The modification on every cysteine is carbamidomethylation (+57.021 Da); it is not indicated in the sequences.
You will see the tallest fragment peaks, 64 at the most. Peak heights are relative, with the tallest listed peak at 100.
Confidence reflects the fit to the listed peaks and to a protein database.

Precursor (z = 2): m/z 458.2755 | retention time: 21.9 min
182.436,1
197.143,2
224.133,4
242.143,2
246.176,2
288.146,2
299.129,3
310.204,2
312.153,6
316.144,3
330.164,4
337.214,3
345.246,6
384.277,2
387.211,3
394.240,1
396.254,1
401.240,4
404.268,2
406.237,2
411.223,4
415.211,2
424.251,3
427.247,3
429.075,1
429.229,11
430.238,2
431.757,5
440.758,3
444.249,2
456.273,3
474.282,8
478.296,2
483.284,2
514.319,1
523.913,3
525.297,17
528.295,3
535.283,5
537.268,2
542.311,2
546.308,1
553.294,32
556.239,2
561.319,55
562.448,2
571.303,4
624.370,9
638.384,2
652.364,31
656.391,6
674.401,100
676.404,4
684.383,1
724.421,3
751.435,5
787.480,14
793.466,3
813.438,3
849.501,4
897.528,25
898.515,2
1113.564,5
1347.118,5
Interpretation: QLLSEVVK
Confidence: 95%
Modified residues: none | Precursor mass error: -7.9 ppm | Explained intensity: 63% | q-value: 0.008 | From protein: Peptidase M24 domain-containing protein (PDIGIT_LOCUS8047, A0A9W4XVT3) | Protein positions: 353-360 | Neutral mass: 914.536 Da | Stretches of unproven order: V7-K8
Peak annotations: 246.18 (y2) | 312.15 (internal LSE-H2O) | 330.16 (internal LSE) | 345.25 (y3) | 415.21 (internal SEVV) | 424.25 (b4-H2O) | 429.23 (internal LSEV) | 456.27 (y4-H2O) | 474.28 (y4) | 553.29 (b5-H2O) | 561.32 (y5) | 571.30 (b5) | 652.36 (b6-H2O) | 656.39 (y6-H2O) | 674.40 (y6) | 787.48 (y7)

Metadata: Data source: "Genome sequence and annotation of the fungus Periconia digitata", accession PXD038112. Sample origin: Periconia digitata. The sample: strain: Y3 (CNCM I-4278); material: mycelium. Digested with trypsin. Instrument: timsTOF Pro.